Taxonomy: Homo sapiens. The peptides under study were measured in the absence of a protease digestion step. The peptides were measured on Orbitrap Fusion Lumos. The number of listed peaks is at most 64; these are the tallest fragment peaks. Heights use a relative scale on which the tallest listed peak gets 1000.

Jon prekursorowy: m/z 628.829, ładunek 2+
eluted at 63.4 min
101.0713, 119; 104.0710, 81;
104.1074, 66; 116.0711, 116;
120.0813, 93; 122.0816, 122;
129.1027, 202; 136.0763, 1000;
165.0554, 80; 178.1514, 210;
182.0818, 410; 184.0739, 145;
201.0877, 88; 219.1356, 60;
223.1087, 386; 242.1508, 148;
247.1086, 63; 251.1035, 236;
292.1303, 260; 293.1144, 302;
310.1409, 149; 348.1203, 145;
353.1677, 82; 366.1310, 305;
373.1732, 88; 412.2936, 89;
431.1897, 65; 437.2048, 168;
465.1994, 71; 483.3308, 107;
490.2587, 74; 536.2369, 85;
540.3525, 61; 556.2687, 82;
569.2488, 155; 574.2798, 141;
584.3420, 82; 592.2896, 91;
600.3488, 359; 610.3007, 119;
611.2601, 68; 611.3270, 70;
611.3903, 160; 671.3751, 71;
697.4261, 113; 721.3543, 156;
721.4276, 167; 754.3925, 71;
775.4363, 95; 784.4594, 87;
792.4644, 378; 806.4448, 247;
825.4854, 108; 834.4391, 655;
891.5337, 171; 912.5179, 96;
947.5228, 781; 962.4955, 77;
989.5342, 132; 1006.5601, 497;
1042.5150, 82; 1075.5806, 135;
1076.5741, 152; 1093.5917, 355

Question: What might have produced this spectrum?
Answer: YSDVAKGILQY
Probability correct: 99%

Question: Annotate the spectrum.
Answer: 101.07 immonium Q; 136.08 immonium Y; 182.08 y1; 223.11 a2; 242.15 int(LQ); 251.10 b2; 292.13 y2-18; 293.11 y2-17; 310.14 y2; 348.12 b3-18; 366.13 b3; 373.17 int(SDVA); 412.29 int(KGIL); 437.20 a4; 465.20 b4; 536.24 b5; 721.35 b7; 721.43 y6; 775.44 y7-17; 792.46 y7; 806.44 a8; 834.44 b8; 891.53 y8; 947.52 b9; 989.53 y9-17; 1006.56 y9; 1075.58 b10; 1076.57 y10-17; 1093.59 y10

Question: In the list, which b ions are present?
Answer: b2, b3, b4, b5, b7, b8, b9 and b10.

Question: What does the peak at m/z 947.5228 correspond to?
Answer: Peak m/z 947.5228 -> b9: the first 9 residues (YSDVAKGIL), charge 1+.